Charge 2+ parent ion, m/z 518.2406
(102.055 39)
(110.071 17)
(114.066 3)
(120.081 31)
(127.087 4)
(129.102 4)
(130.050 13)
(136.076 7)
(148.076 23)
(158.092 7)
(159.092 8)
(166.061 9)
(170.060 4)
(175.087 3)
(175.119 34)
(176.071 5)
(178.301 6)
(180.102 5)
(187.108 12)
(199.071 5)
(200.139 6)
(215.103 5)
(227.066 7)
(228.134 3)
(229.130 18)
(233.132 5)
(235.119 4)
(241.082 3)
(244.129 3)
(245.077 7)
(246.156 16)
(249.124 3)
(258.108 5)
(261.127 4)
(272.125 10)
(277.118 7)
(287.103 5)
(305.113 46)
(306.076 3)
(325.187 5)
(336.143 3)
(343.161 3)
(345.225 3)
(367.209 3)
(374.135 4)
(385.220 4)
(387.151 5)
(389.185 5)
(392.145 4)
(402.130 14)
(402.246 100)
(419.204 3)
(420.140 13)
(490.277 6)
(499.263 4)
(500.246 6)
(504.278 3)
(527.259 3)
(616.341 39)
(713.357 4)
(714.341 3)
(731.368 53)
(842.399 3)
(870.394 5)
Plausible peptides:
1. [+27.9949]-FEDVDGVAR (confidence 0.85)
Calculated monoisotopic mass: 1034.4669 Da
Precursor mass error: -0.2 ppm
Intensity explained: 76%
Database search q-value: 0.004
Measured neutral mass: 1034.467 Da
Order not shown by the fragments: V4-D5
Fragment assignments:
102.055 → imm E
120.081 → imm F
148.076 → a1
158.092 → y1-NH3
175.119 → y1
176.071 → b1
187.108 → internal-DV-CO
215.103 → internal-DV
227.066 → internal-ED-H2O
228.134 → internal-GVA
229.130 → y2-NH3
245.077 → internal-ED
246.156 → y2
272.125 → internal-VDG
277.118 → a2
287.103 → b2-H2O
305.113 → b2
343.161 → internal-DGVA
345.225 → y3
385.220 → y4-NH3
387.151 → internal-DVDG
392.145 → a3
402.130 → b3-H2O
402.246 → y4
420.140 → b3
499.263 → y5-H2O
500.246 → y5-NH3
616.341 → y6
713.357 → y7-H2O
714.341 → y7-NH3
731.368 → y7
842.399 → y8-H2O

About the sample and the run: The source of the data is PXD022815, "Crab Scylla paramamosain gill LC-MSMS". The sample material stems from Scylla paramamosain. Digestion was done with trypsin. The instrument was Orbitrap Fusion Lumos, and the fragmentation method was HCD.